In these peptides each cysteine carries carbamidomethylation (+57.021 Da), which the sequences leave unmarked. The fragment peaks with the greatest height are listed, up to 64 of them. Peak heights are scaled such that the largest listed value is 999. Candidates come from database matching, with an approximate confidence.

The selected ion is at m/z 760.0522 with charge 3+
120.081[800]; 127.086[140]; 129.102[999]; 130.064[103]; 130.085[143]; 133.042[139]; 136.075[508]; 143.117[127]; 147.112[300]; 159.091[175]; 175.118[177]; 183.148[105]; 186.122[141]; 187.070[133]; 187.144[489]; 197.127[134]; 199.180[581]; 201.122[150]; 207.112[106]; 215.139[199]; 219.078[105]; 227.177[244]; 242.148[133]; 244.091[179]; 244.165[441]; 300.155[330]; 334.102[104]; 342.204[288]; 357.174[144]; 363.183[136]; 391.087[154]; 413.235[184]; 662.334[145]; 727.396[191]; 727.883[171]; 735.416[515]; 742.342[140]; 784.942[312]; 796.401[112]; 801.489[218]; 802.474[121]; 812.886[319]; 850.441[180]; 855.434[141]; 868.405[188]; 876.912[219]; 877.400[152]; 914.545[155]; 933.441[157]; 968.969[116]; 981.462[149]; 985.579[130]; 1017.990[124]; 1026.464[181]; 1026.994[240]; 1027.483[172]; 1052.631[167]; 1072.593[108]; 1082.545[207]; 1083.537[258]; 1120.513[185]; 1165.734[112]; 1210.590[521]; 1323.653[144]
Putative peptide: ILDALQGN(deam)EIGATMDPTKFSR
Chance of being right: 90%
Could also be: -
Elemental formula: C98H160N26O34S | Calculated monoisotopic mass: 2277.1311 Da | Precursor mass error: +1.6 ppm | Intensity explained: 39% | Bond coverage: 11 of 20 | Neutral mass: 2277.135 Da | Residues the ladder does not order: G7-E9, G11-A12, T13-M14, P16-S20
Assigned peaks: F immonium 120.081; a2 199.180; y11 1210.590; y6 735.416; internal LDA 300.155; y15^2 812.886; b3 342.204; b2 227.177; y16^2 876.912; y9 1082.545; y16-NH3^2 868.405; b4 413.235; y7 850.441; y1 175.118; y17^2 933.441; y12^2 662.334; y12 1323.653; internal IGA 242.148; y19-NH3^2 1017.990; y18^2 968.969

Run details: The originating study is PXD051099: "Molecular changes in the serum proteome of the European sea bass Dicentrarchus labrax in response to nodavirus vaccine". Derived from Dicentrarchus labrax. The study characterises the serum proteome of European sea bass by shotgun proteomics and compares serum from fish vaccinated against red-spotted grouper nervous necrosis nodavirus (RGNNV) with serum from unvaccinated fish. The sample: material: blood serum. Digest: trypsin. The peptides were measured on Orbitrap Exploris 480.